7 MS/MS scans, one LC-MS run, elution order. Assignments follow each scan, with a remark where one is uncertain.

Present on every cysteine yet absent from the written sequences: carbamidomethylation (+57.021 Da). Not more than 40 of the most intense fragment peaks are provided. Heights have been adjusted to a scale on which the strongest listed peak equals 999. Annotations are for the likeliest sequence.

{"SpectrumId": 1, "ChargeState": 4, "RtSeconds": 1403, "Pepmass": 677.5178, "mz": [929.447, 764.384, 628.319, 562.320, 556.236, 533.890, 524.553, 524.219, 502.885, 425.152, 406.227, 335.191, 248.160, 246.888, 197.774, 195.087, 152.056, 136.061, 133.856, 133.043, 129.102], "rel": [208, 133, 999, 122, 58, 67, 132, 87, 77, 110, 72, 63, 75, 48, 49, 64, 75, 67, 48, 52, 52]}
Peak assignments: 129.102 y1-H2O, 133.043 immonium C(cam), 195.087 b2, 248.160 y2, 335.191 y3, 406.227 y4, 562.320 y6, 764.384 y8
Suggested sequence: HGPS(ph)SSHM(ox)HNTGADSPSCSN(deam)GVASTK - 60%
Measured neutral mass: 2706.042 Da

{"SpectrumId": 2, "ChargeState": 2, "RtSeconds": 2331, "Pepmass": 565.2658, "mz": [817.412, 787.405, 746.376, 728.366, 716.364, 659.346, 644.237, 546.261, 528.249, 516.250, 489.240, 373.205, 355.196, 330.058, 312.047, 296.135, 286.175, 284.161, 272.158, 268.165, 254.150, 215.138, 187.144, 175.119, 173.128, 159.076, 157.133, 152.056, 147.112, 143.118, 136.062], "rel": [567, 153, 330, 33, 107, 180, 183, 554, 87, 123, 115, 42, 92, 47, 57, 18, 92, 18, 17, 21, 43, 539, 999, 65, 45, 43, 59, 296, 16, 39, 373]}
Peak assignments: 159.076 AS internal, 175.119 y1, 187.144 a2, 215.138 b2, 254.150 LAS-H2O internal, 268.165 b3-H2O, 272.158 LAS internal, 286.175 b3, 355.196 b4-H2O, 373.205 b4, 489.240 y5-H3PO4, 546.261 y6-H3PO4, 644.237 y6, 659.346 y7-H3PO4, 746.376 y8-H3PO4, 817.412 y9-H3PO4
Suggested sequence: TLASLGGTSS(ph)R - 40%; or TLASLGGTS(ph)SR - 35%; or TLASLGGT(ph)SSR - 20%
Same sequence; the site is what is uncertain.
Species: Homo sapiens; Measured neutral mass: 1128.517 Da

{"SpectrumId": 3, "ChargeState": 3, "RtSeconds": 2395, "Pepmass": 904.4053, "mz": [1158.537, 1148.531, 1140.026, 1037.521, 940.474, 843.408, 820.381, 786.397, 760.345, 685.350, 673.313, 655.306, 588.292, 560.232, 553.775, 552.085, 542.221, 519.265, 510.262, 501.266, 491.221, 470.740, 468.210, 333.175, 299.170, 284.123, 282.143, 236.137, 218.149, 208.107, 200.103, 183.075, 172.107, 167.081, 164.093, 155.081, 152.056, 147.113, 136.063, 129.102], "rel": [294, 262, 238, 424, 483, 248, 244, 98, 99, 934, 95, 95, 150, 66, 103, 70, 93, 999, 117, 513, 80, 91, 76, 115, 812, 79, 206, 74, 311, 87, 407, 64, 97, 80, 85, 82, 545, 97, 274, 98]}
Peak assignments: 129.102 y1-H2O, 147.113 y1, 155.081 PG internal, 172.107 a2, 183.075 b2-NH3, 200.103 b2, 218.149 y2, 282.143 b3-NH3, 284.123 PAD internal, 299.170 b3, 333.175 y3, 468.210 PSPAD internal, 470.740 y10^2, 501.266 y5, 510.262 y11-H2O^2, 519.265 y11^2, 553.775 y12-H3PO4^2, 588.292 y6, 685.350 y7, 786.397 y8, 940.474 y10, 1037.521 y11
Suggested sequence: QAVPSGSSGSLSTSSSSS(ph)PPGTPSPADAK - 25%; or QAVPSGS(ph)SGSLSTSSSSSPPGTPSPADAK - 10%; or QAVPSGSS(ph)GSLSTSSSSSPPGTPSPADAK - 10%; or QAVPSGSSGS(ph)LSTSSSSSPPGTPSPADAK - 10%
Same sequence; the site is what is uncertain.
Measured neutral mass: 2710.194 Da

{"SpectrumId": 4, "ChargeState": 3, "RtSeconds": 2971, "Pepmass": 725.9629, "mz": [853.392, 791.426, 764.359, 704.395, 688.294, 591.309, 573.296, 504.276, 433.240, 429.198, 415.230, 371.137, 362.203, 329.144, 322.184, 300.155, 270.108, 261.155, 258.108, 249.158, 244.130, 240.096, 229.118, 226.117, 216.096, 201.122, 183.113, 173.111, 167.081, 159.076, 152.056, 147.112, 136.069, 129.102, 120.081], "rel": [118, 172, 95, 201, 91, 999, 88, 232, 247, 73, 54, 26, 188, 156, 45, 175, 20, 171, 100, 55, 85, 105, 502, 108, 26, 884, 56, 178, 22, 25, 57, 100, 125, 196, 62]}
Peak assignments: 129.102 y1-H2O, 147.112 y1, 159.076 SA internal, 201.122 a2, 216.096 TN internal, 229.118 b2, 240.096 EQ-H2O internal, 244.130 y2-NH3, 258.108 EQ internal, 261.155 y2, 300.155 b3, 329.144 AEQ internal, 362.203 y3, 415.230 y4-H2O, 429.198 b4, 433.240 y4, 504.276 y5, 573.296 y6-H2O, 591.309 y6, 688.294 b6, 704.395 y7, 791.426 y8
Suggested sequence: DLAEQMANDS(ph)DDSISAATNK - 98%
Modifications: phosphorylation on S10; Calculated monoisotopic mass: 2174.8675 Da; Bonds covered: 12 of 19; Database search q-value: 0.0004; Species: Homo sapiens; Measured neutral mass: 2174.867 Da

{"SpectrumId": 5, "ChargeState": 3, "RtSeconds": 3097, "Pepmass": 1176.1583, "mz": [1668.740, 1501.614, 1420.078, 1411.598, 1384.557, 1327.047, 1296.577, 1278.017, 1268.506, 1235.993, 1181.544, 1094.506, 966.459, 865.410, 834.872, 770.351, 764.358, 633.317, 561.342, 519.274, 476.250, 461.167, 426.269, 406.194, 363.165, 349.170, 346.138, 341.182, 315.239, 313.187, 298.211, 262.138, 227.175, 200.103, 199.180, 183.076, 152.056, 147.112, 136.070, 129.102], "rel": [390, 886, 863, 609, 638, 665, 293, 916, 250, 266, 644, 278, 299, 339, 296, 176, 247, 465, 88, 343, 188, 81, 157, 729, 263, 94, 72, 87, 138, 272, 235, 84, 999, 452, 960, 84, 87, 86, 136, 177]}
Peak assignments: 129.102 y1-H2O, 147.112 y1, 199.180 a2, 200.103 AQ internal, 227.175 b2, 262.138 y2, 298.211 b3, 313.187 LAQ internal, 349.170 y3, 363.165 AQY internal, 406.194 y4, 426.269 b4, 476.250 LAQY internal, 519.274 y5, 633.317 y6, 764.358 y7, 770.351 y15^2, 834.872 y16^2, 865.410 y8, 966.459 y9, 1094.506 y11, 1181.544 y12, 1278.017 y24-H3PO4^2, 1296.577 y13, 1411.598 y14, 1668.740 y16
Suggested sequence: LLAQYADVT(ph)DEEDEADEKDDSGATTMNIGSDK - 98%
Modifications: phosphorylation on T9; Calculated monoisotopic mass: 3525.4502 Da; Bonds covered: 18 of 31; Species: Homo sapiens; Measured neutral mass: 3525.453 Da

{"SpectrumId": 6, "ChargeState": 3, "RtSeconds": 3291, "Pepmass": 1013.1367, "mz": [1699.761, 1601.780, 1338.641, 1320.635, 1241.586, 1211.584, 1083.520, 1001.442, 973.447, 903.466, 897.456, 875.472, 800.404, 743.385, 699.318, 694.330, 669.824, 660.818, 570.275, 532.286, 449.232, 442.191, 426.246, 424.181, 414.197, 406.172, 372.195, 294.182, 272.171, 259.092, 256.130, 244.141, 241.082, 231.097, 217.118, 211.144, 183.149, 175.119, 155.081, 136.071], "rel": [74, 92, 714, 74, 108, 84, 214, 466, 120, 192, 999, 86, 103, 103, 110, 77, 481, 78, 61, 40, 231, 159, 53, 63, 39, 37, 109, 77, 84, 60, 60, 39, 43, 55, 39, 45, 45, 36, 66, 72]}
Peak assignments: 155.081 PG internal, 175.119 y1, 183.149 PL-CO internal, 211.144 PL internal, 231.097 TE internal, 241.082 EE-H2O internal, 244.141 b2, 256.130 PGT internal, 259.092 EE internal, 272.171 y2, 372.195 y7^2, 426.246 b4-H3PO4, 442.191 PGTGE internal, 449.232 y9^2, 532.286 y4, 570.275 PLTEE internal, 660.818 y14-H2O^2, 669.824 y14^2, 694.330 b6, 699.318 PLTEEE internal, 743.385 y7, 800.404 y8, 897.456 y9, 903.466 b9-H3PO4, 973.447 a9, 1001.442 b9, 1083.520 y11, 1211.584 b11, 1241.586 y13, 1320.635 y14-H2O, 1338.641 y14, 1601.780 b15-H3PO4, 1699.761 b15
Suggested sequence: RSS(ph)LGLSGYPLTEEEPGTGEPGPGGPYPR - 80%; or RS(ph)SLGLSGYPLTEEEPGTGEPGPGGPYPR - 15%
Same sequence; the site is what is uncertain.
Species: Homo sapiens; Measured neutral mass: 3036.388 Da

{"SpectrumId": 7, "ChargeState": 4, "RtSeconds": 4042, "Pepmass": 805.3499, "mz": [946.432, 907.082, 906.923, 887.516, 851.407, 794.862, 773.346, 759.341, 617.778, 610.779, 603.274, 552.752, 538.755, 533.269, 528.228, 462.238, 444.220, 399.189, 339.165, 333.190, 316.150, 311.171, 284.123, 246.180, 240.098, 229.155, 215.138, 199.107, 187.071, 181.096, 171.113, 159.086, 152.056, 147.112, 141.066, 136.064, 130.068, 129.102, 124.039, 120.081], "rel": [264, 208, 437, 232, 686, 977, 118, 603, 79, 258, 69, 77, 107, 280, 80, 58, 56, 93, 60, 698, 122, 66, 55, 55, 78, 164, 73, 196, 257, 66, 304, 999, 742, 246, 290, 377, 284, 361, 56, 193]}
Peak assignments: 120.081 immonium F, 129.102 y1-H2O, 147.112 y1, 171.113 PT-CO internal, 181.096 PT-H2O internal, 187.071 b2, 199.107 PT internal, 284.123 b3, 333.190 y2, 399.189 PTEA internal, 444.220 y3-H2O, 462.238 y3, 528.228 PTEAE internal, 533.269 y4, 552.752 b10^2, 610.779 y9^2, 759.341 y12-H3PO4^2, 794.862 y13-H3PO4^2, 851.407 y14-H3PO4^2
Suggested sequence: GEPTEAEKDFWELAS(ph)LDCYNHLAEWK - 90%
Modifications: phosphorylation on S15; Calculated monoisotopic mass: 3217.3740 Da; Bonds covered: 8 of 25; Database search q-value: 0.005; Species: Homo sapiens; Measured neutral mass: 3217.370 Da

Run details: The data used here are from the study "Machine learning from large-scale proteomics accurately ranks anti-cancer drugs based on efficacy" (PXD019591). The sample was obtained from Homo sapiens. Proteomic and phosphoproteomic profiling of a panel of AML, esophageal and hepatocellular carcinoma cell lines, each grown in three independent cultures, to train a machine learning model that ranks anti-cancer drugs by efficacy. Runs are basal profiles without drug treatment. The sample: material: cancer cell line. The proteins underwent trypsin digestion. Instrument for these spectra: Q Exactive Plus.